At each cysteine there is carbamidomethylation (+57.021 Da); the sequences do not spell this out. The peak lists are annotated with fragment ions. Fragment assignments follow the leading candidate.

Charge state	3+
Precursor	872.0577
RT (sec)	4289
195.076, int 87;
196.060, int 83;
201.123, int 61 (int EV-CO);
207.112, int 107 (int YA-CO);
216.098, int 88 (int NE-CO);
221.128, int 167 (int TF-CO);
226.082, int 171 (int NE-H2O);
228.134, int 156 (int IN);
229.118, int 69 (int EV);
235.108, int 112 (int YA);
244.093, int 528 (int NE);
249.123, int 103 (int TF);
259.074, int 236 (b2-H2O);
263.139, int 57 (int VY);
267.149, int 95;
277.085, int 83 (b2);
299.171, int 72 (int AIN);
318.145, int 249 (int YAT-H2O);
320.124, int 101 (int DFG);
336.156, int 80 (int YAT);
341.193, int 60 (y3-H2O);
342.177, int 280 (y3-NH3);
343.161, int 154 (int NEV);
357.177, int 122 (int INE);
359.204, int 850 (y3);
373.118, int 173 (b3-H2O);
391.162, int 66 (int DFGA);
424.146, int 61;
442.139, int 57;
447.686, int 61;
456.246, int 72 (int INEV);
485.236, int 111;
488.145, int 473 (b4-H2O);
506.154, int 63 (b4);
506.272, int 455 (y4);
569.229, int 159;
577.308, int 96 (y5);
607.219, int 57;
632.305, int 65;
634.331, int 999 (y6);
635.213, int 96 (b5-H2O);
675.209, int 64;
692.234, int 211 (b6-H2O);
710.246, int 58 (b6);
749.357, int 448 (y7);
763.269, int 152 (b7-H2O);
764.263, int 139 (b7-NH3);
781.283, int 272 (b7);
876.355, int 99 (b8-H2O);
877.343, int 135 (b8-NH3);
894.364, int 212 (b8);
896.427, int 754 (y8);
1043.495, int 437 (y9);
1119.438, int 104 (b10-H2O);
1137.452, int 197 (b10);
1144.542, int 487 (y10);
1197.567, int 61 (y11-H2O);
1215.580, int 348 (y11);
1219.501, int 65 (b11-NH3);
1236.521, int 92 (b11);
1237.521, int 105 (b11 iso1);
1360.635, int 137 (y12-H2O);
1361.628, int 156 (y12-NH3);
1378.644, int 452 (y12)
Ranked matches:
1. EM[+15.9949]NDFGAINEVYATFFDGAFPSR: near certain, 99%
PTMs: oxidation on M2
Calculated monoisotopic mass: 2613.1482 Da
Bonds covered: 16 of 22
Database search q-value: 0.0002
From protein: Putative endoribonuclease L-PSP (RIL182_00607, C7G5B3)
Position in protein: 80-102
Protein's organism: Roseburia intestinalis
Order not shown by the fragments: E1-M2, N3-D4, F5-G6, N9-E10, P21-R23

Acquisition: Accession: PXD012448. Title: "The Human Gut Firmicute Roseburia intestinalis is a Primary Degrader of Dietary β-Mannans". The material is from Roseburia intestinalis L1-82. Recorded for this sample: strain: L1-82; genome: PRJNA30005; medium: YCFA with 0.5% acetylated galactoglucomannan; time: mid-exponential phase. The digest was prepared with trypsin. Instrument: Q Exactive (fragmentation by HCD).